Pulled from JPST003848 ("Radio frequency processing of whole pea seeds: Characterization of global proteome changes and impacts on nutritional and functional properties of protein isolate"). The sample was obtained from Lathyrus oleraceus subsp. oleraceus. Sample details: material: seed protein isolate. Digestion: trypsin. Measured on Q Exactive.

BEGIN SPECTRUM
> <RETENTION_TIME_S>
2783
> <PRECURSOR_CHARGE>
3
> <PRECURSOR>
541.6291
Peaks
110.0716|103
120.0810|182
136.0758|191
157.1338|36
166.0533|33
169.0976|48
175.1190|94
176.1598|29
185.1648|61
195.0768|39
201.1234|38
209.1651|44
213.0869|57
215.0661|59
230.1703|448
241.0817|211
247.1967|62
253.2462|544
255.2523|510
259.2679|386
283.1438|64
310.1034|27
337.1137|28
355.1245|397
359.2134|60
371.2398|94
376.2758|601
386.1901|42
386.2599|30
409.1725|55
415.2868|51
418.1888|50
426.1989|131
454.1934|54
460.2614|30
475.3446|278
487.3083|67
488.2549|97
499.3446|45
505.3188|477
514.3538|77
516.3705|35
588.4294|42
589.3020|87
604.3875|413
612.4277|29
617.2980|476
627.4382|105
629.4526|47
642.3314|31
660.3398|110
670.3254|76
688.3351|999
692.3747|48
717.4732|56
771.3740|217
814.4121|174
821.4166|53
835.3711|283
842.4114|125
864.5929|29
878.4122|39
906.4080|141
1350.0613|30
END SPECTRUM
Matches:
1. (tmt)-EEEAM(ox)ALVEK(tmt) [near certain]
Modified residues: a TMT 6/10/11-plex tag on the N-terminus, oxidation on M5 and a TMT 6/10/11-plex tag on K10; Molecular formula: C64[13C]8H121N13[15N]2O24S; Monoisotopic mass: 1621.8639 Da; Intensity explained: 50%; Backbone bonds with an ion: 9 of 9; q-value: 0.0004; Source protein: Cytochrome P450 71A1 (KIW84_053466, A0A9D4WSV0); Protein positions: 88-97; Precursor neutral mass: 1621.865 Da; Order not shown by the fragments: none
Interpreted peaks: 230.1703 cleaved tag, 359.2134 b1, 376.2758 y1, 460.2614 a2, 487.3083 y2-H2O, 488.2549 b2, 505.3188 y2, 589.3020 a3, 604.3875 y3, 617.2980 b3, 660.3398 a4, 670.3254 b4-H2O, 688.3351 b4, 717.4732 y4, 771.3740 b5-CH4SO, 835.3711 b5, 842.4114 b6-CH4SO, 878.4122 a6, 906.4080 b6